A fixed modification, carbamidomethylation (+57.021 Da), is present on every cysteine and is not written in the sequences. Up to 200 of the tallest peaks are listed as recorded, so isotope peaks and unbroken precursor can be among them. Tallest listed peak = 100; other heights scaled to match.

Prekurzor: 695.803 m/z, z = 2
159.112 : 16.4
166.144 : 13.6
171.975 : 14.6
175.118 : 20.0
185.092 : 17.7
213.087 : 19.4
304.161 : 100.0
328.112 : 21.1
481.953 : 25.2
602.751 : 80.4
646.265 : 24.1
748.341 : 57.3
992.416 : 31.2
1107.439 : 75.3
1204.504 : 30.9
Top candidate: VSPDDETVEDER, 99%
Modifications: none; Formula: C55H87N15O27; Calculated mass: 1389.5896 Da; Explained intensity: 90%; Backbone bonds with an ion: 7 of 11; From protein: Elongation factor G 1 (fusA, Q9HWD2); Taxon: Pseudomonas aeruginosa; Peptide ends: one end was not made by the enzyme; Residues whose order the peaks leave open: D5-E6, T7-D10
Identified fragments:
| m/z | ion |
|---|---|
| 159.112 | a2 |
| 175.118 | y1 |
| 185.092 | int(SP) |
| 213.087 | int(PD) |
| 304.161 | y2 |
| 328.112 | int(PDD) |
| 602.751 | y10^2+ |
| 646.265 | y11^2+ |
| 748.341 | y6 |
| 992.416 | y8 |
| 1107.439 | y9 |
| 1204.504 | y10 |

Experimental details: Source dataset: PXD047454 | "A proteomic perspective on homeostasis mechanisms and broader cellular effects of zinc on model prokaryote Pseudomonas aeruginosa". Sample organism: Pseudomonas aeruginosa PAO1. Proteomic study of how zinc availability affects Pseudomonas aeruginosa, comparing cultures grown in M9 minimal medium with or without 14.2 µM added Zn2+. Strain MPAO1 and a cntM knockout unable to make the zinc-complexing metabolite pseudopaline were used, with biological triplicates analysed by both DDA and DIA. Conditions of this sample: material: cells; medium: M9 minimal medium; time: 16 h (mid-log phase). Protease used: trypsin. The instrument used was Q Exactive.